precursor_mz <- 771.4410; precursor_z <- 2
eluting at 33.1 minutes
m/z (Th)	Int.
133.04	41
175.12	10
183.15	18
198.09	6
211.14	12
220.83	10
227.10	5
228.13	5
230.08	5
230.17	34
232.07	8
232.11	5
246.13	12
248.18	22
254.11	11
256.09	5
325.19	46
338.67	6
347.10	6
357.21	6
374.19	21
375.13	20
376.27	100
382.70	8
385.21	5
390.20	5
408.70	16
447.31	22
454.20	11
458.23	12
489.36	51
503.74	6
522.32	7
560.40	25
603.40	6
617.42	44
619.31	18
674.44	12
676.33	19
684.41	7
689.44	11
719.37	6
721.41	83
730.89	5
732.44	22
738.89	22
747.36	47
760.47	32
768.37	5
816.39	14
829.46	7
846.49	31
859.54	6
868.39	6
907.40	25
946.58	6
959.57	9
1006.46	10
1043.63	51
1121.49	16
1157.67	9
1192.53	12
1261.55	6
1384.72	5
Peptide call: SSPINPSVAEIAK(+229.16) (confident)
Modifications: a TMT 6/10/11-plex tag on K13; Elemental formula: C65[13C]4H117N16[15N]O22; Calculated monoisotopic mass: 1540.8664 Da; Mass error: +0.7 ppm; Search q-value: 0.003; Observed mass: 1540.867 Da; Order not shown by the fragments: P3-I4
Peak identities:
mz,ion
230.17,intact tag
254.11,b3-H2O
325.19,internal PIN
357.21,a4
376.27,y1
385.21,b4
447.31,y2
522.32,y8++
560.40,y3
684.41,y11++
689.44,y4
760.47,y5
859.54,y6
946.58,y7
1043.63,y8
1157.67,y9

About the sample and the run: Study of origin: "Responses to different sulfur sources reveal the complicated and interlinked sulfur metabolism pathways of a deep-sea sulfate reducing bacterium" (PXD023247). The sample was taken from Oceanidesulfovibrio marinus. Experimental condition: run type: fraction series; strain: CS1; material: cells. The sample was digested using trypsin. Acquisition: HCD on Q Exactive Plus.